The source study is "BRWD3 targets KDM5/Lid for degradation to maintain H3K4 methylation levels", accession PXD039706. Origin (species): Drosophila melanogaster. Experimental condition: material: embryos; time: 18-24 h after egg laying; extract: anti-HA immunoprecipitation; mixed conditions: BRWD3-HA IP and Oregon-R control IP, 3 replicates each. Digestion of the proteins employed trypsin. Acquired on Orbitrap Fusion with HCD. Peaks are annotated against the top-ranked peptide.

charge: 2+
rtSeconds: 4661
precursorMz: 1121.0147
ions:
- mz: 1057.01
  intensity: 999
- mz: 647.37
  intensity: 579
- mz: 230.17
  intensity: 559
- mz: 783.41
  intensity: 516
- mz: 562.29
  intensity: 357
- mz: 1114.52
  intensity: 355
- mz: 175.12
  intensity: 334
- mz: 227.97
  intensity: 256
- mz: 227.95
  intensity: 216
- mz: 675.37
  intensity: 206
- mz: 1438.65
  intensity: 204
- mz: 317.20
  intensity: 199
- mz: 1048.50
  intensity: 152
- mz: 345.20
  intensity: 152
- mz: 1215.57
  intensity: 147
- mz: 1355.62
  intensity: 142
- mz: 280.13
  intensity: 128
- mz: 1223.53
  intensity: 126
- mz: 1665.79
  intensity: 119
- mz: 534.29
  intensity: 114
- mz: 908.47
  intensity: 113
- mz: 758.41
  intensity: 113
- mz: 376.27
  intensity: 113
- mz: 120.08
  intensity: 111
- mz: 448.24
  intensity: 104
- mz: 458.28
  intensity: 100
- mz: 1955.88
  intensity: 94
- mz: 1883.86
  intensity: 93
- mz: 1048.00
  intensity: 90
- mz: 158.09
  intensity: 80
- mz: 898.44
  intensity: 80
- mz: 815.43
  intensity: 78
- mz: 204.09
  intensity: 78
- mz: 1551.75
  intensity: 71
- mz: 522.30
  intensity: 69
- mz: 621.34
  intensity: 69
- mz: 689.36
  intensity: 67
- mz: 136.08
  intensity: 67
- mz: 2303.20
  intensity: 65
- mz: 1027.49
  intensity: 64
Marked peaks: {"y1": 175.12, "y4": 522.30, "y6": 783.41, "y7": 898.44, "y8": 1027.49, "y9": 1114.52, "y10": 1215.57, "b1": 317.20, "b2": 448.24, "b3": 562.29, "b4": 675.37, "y1-NH3": 158.09, "y12-CH4SO": 1355.62, "b5-CH4SO": 758.41, "b6-CH4SO": 815.43, "a3": 534.29, "a4": 647.37, "F immonium": 120.08, "whole tag": 230.17}
Peptide matches:
  (+229.16)-SMNIM(+15.99)GM(+15.99)TSEDFNSIFR (confidence 99%)
PTMs: a TMT 6/10/11-plex tag on the N-terminus, oxidation on M5 and oxidation on M7 | Elemental formula: C91[13C]4H150N23[15N]O32S3 | Precursor error: +1.5 ppm | Matched intensity: 56% | Backbone bonds with an ion: 11 of 16